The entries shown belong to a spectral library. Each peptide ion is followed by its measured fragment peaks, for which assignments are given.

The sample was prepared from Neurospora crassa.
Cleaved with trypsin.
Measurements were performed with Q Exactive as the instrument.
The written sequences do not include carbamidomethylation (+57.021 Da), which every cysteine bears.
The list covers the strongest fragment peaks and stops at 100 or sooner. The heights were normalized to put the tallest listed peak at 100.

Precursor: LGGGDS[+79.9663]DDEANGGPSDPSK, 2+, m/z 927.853
110.072 1
111.045 9
112.051 74
126.066 2
129.102 9 y1-H2O
130.087 4 y1-NH3
135.030 2
136.062 67
147.113 9 y1
152.057 100
153.042 6
157.097 1
166.073 5
171.113 3 b2
172.072 1 internal GGG
175.119 3
176.996 1
183.113 1
185.093 4
203.104 1
208.052 5
208.074 2
216.135 3 y2-H2O
226.082 4
228.135 1 b3
232.083 3
234.145 10 y2
248.077 6
250.094 6
272.173 1
282.108 1 internal PSD-H2O
287.098 3 internal GGGD
288.037 3
300.083 3
300.120 4 internal PSD
302.713 3
306.048 7
307.031 2
312.050 24
312.089 1
313.187 6 y3-H2O
330.060 11
331.198 54 y3
348.072 3
400.185 1 b5
415.111 2
446.227 5 y4
471.148 1
511.145 1
528.200 1
533.256 1 y5
568.166 1
586.175 3
630.310 10 y6
681.248 1
687.328 6 y7
699.255 1 b8-H3PO4
706.853 1
744.353 14 y8
810.292 3
830.414 1
841.372 1 y9-NH3
857.438 3
858.392 8 y9
879.457 4
912.403 1 y10-NH3
1058.477 2 y11
1143.578 1
1174.505 1
Confidence in the match: 99%